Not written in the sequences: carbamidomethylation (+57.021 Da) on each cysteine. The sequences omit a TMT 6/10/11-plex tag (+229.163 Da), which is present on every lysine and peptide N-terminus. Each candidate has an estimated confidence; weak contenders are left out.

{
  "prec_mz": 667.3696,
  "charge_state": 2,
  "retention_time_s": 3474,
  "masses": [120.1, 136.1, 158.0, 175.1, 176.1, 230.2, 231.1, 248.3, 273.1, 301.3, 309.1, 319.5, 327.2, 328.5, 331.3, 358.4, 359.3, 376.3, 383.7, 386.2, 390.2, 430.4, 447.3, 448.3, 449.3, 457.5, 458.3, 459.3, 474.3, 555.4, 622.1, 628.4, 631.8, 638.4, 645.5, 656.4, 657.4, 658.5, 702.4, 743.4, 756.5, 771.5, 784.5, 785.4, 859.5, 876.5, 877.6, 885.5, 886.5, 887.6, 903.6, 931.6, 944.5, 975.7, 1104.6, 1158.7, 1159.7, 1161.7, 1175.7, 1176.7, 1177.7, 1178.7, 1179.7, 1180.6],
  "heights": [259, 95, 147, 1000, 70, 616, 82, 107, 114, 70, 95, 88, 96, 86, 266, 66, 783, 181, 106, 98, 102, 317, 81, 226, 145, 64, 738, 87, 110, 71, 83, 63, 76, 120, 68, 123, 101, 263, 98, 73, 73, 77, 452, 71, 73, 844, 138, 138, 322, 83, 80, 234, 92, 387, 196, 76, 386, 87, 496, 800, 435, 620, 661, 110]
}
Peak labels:
y1: 175.1
y6^2: 390.2
y7: 876.5
y8: 975.7
b1: 359.3
b2: 458.3
b3: 555.4
b4: 656.4
b5: 784.5
b6: 931.6
b8: 1159.7
y2-17: 273.1
y3-17: 386.2
y7-17: 859.5
b4-18: 638.4
a1: 331.3
a2: 430.4
a4: 628.4
a5: 756.5
a6: 903.6
p-18^2: 658.5
immonium F: 120.1
b2 isotope: 459.3
b5 isotope: 785.4
y7 isotope: 877.6
Leading candidate: EVPTQFLDR
Assignment confidence: almost certain, 99%
Elemental formula: C57[13C]4H97N14[15N]O18
Error: +0.4 ppm
Matched intensity: 50%
Backbone bonds with an ion: 7 of 8
Precursor neutral mass: 1332.725 Da
Order taken from the database: L7-D8

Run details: The sample material stems from Homo sapiens. The digest was prepared with trypsin. Fragmentation by HCD; spectra measured on Orbitrap Fusion. Low-resolution MS/MS; allow 0.5 m/z on fragment masses.